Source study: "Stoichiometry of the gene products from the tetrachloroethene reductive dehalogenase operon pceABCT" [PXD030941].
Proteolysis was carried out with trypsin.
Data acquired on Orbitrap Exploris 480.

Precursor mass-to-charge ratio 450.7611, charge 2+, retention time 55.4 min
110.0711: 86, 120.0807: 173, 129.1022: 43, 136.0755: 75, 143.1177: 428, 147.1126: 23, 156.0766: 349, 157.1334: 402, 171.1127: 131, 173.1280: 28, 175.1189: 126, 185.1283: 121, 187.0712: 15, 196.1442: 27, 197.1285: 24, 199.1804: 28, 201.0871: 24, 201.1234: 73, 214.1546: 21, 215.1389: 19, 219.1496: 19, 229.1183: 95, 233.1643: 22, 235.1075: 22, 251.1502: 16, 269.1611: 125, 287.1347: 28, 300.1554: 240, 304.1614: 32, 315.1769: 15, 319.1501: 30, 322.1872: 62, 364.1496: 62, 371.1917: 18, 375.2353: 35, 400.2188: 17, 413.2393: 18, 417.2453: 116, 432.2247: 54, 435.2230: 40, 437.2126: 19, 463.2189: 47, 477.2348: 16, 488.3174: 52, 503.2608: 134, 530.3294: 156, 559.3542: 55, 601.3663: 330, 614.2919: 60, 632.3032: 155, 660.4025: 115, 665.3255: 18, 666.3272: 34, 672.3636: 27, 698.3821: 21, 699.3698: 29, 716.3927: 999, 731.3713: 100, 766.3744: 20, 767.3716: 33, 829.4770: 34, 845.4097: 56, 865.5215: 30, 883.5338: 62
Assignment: ALDALIER, probability 99%
Modified residues: none | Elemental formula: C39H69N11O13 | Calculated monoisotopic mass: 899.5076 Da | Bonds covered: 7 of 7 | Cleavage: one end was not made by the enzyme | Stretches of unproven order: none
Ion assignments:
| m/z | ion |
|---|---|
| 716.3927 | y6 |
| 157.1334 | a2 |
| 601.3663 | y5 |
| 300.1554 | b3 |
| 530.3294 | y4 |
| 175.1189 | y1 |
| 185.1283 | b2 |
| 417.2453 | y3 |
| 229.1183 | internal LD |
| 201.1234 | internal LD-CO |
| 829.4770 | y7 |
| 304.1614 | y2 |
| 699.3698 | y6-NH3 |
| 287.1347 | y2-NH3 |
| 698.3821 | y6-H2O |
| 371.1917 | b4 |
| 413.2393 | internal LDAL |
| 400.2188 | y3-NH3 |
| 187.0712 | internal DA |